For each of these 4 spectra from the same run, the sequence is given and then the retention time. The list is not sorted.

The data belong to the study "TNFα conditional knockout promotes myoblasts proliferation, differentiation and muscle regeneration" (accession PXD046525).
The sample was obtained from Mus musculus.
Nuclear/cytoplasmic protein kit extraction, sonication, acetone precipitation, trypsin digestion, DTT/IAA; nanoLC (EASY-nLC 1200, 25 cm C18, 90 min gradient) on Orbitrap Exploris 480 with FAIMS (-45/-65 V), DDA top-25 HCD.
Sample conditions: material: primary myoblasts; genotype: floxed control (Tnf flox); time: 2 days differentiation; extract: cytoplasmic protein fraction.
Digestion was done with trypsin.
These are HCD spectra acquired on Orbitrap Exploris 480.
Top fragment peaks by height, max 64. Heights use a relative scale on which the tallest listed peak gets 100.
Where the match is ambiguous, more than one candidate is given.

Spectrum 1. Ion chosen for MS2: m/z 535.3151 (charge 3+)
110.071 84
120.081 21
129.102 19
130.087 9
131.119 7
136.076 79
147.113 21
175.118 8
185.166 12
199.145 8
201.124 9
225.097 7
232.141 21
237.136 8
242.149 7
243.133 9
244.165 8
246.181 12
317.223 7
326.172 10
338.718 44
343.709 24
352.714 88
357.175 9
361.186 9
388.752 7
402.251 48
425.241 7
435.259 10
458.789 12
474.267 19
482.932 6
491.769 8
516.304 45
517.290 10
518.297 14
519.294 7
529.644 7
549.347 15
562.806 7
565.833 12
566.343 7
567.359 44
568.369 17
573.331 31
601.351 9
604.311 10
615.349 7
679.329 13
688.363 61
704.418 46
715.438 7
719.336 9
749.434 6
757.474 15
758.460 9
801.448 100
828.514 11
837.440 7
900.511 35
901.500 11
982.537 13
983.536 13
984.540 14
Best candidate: RLPISHVLDVLEGR (very high, 99%)
Peak annotations: imm H (110.071), y1 (175.118), IS internal (201.124), SH internal (225.097), y2 (232.141), HV internal (237.136), LE internal (243.133), b6-H2O++ (343.709), b6++ (352.714), y3 (361.186), b7++ (402.251), b8++ (458.789), y4 (474.267), b9++ (516.304), y9++ (519.294), prec-NH3+++ (529.644), b5-H2O (549.347), y10++ (562.806), b10++ (565.833), b5 (567.359), y5 (573.331), y6 (688.363), b6 (704.418), y7 (801.448), y8 (900.511)
tR = 72.4 min

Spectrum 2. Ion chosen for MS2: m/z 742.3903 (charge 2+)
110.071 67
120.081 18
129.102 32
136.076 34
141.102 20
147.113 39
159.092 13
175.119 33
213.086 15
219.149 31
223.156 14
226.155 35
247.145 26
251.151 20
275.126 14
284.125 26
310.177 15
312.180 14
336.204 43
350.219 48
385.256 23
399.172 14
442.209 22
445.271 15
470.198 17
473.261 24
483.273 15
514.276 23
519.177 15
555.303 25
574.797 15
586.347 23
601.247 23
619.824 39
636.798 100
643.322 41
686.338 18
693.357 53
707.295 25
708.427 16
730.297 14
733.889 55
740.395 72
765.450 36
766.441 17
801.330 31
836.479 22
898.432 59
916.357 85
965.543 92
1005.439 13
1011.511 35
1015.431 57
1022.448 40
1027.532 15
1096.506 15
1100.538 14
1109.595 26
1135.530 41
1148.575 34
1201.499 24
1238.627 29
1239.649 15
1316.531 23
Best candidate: VVHHLGPATDFYK (very high, 99%)
Peak annotations: imm H (110.071), imm F (120.081), y1-H2O (129.102), imm Y (136.076), y1 (147.113), y2 (310.177), b3 (336.204), a4 (445.271), b4 (473.261), b10++ (514.276), y10++ (574.797), b5 (586.347), y11++ (643.322), y8 (898.432), y9 (1011.511), b10 (1027.532), y10 (1148.575)
Probably mixed in: APDWVDAEEC[Carbamidomethyl]HR, 2+, precursor 742.81. Ions: y1 (175.119), b3 (284.125), y2 (312.180), y5 (730.297), y6 (801.330), y7 (916.357), y8 (1015.431), y10 (1316.531)
tR = 25.6 min

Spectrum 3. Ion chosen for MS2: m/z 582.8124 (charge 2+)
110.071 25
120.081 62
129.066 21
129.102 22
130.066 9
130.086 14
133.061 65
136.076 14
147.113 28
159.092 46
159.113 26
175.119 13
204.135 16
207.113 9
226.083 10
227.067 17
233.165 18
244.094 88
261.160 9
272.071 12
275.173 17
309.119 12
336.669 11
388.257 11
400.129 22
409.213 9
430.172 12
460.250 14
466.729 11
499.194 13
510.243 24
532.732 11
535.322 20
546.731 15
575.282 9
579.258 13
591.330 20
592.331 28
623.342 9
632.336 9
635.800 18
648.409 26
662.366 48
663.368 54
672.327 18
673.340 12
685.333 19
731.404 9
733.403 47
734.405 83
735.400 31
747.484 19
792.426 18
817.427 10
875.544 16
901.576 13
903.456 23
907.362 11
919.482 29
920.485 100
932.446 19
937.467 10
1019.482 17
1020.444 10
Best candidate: EC[Carbamidomethyl]QVLFLAGK (high, 90%)
Peak annotations: imm F (120.081), y1-H2O (129.102), y1-NH3 (130.086), y1 (147.113), y2 (204.135), b2-H2O (272.071), y3 (275.173), y4 (388.257), b3-H2O (400.129), b4-H2O (499.194), y5 (535.322), y6 (648.409), y7 (747.484), y8 (875.544)
Probably mixed in: DQWAAAMTLR, 2+, precursor 581.79. Ions: y1 (175.119), b2 (244.094), b3 (430.172), y5 (591.330), y6 (662.366), y7 (733.403), y8 (919.482)
tR = 55.1 min

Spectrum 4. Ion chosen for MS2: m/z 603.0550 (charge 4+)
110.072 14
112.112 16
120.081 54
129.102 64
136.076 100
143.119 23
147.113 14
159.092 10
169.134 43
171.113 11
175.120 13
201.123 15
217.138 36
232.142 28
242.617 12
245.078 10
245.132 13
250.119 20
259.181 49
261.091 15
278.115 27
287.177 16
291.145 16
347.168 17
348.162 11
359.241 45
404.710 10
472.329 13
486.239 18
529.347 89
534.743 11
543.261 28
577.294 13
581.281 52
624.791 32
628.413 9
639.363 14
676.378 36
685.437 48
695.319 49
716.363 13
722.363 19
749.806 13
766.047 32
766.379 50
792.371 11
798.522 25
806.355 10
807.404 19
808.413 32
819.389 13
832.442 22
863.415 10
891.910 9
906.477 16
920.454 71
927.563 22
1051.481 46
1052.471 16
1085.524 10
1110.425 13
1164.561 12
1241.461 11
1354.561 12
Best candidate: LMESHGFEEYMKELGVGLALR (very high, 99%)
Peak annotations: imm H (110.072), imm F (120.081), imm Y (136.076), y1 (175.120), a2 (217.138), b2 (245.132), y3 (359.241), y4 (472.329), y5 (529.347), y6 (628.413), y7 (685.437), y19+++ (722.363), y20+++ (766.047), y20+++ iso1 (766.379), y8 (798.522), b13++ (806.355), y16++ (906.477), y9 (927.563), b11 (1354.561)
tR = 82.4 min